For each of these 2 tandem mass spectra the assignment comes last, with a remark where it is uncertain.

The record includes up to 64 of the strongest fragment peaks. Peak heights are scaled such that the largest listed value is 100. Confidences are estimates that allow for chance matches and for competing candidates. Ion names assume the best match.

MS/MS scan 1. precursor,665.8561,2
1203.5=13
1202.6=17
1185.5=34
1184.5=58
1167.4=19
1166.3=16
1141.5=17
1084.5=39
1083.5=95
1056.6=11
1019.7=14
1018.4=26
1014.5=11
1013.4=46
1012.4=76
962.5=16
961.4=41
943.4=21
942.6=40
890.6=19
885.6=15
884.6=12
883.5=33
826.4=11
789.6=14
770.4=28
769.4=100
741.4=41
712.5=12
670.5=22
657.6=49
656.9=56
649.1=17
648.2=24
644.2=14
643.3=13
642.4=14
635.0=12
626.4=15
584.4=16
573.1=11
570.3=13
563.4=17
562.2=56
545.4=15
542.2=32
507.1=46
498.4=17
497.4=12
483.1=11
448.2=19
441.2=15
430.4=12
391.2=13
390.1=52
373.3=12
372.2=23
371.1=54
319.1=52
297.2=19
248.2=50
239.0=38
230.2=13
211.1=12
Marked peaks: 769.4 (b6), 1083.5 (b9), 1012.4 (b8), 1184.5 (b10), 562.2 (y5), 656.9 (precursor-H2O++), 319.1 (y3), 248.2 (y2), 1013.4 (b8 M+1), 1084.5 (b9 M+1), 1185.5 (b10 M+1), 883.5 (b7), 542.2 (b4), 770.4 (b6 M+1), 1018.4 (y9), 448.2 (y4), 563.4 (y5 M+1), 441.2 (b3), 644.2 (y6-NH3), 884.6 (b7 M+1)
Rank 1: [+57.0215]-VRQTQVNEATK
P(correct): 0.65
Competing matches: something unlisted 0.35

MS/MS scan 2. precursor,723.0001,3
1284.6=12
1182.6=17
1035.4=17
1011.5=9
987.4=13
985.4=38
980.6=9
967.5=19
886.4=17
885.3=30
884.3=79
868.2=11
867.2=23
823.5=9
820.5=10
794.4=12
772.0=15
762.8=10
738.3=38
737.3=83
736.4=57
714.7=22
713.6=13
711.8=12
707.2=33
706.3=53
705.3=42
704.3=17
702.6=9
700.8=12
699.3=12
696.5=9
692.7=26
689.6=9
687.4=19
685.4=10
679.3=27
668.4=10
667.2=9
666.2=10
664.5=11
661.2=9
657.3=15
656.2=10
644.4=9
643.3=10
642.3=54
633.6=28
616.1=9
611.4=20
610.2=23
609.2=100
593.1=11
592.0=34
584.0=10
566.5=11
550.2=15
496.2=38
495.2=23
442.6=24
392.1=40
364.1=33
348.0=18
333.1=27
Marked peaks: nothing assigned
Rank 1: no confident match

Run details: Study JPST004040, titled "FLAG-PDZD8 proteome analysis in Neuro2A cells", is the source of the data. The sample comes from Mus musculus. Anti-FLAG immunopurification from whole cell extracts, SDS-PAGE with silver staining, in-gel digestion, shotgun LC-MS/MS on an LTQ Orbitrap. Recorded for this sample: strain: Neuro2A; material: cells; extract: anti-FLAG immunoprecipitate, SDS-PAGE gel. Digestion was done with trypsin. Instrument used: LTQ Orbitrap. Fragmentation used: CID. Fragments were measured at unit resolution, so match them within 0.5 m/z.